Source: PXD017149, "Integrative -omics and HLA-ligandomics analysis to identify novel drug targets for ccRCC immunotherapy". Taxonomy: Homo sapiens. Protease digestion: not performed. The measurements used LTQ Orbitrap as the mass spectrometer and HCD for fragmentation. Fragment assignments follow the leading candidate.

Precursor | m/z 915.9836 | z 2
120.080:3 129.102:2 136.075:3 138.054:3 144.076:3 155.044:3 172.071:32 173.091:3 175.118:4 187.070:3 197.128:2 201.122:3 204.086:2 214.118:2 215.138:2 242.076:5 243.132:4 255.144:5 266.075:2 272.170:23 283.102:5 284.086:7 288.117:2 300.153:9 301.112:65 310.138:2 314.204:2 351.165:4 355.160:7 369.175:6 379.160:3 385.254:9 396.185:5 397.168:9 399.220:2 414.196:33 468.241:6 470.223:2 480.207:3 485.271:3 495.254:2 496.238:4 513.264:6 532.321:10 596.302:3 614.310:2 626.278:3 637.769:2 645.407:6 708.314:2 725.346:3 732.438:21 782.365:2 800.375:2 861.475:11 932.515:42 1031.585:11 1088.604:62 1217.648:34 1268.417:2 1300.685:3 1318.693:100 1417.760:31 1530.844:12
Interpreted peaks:
175.118 → y1
272.170 → y2
385.254 → y3
532.321 → y4
645.407 → y5
732.438 → y6
861.475 → y7
932.515 → y8
1031.585 → y9
1088.604 → y10
1217.648 → y11
1318.693 → y12
1417.760 → y13
1530.844 → y14
172.071 → b2
301.112 → b3
414.196 → b4
513.264 → b5
614.310 → b6
800.375 → b8
255.144 → y2-17
1300.685 → y12-18
155.044 → b2-17
283.102 → b3-18
284.086 → b3-17
396.185 → b4-18
397.168 → b4-17
495.254 → b5-18
496.238 → b5-17
596.302 → b6-18
725.346 → b7-18
782.365 → b8-18
144.076 → a2
485.271 → a5
187.070 → internal GE
201.122 → internal VT
215.138 → internal EL-28
243.132 → internal EL
288.117 → internal TEG
300.153 → internal GEL
314.204 → internal LVT
399.220 → internal GELV
120.080 → Imm-F
Suggested sequence: NGELVTEGVAESLFLPR [99%]
Mods: none
Calculated mass: 1829.9523 Da
Error: +0.2 ppm
Intensity explained: 90%
Cleavages seen: 15 of 16
Source protein: HLA class II histocompatibility antigen, DP alpha 1 chain (HLA-DPA1, P20036)
Species: Homo sapiens
Precursor neutral mass: 1829.953 Da
Order not fixed by the main ion series: N1-G2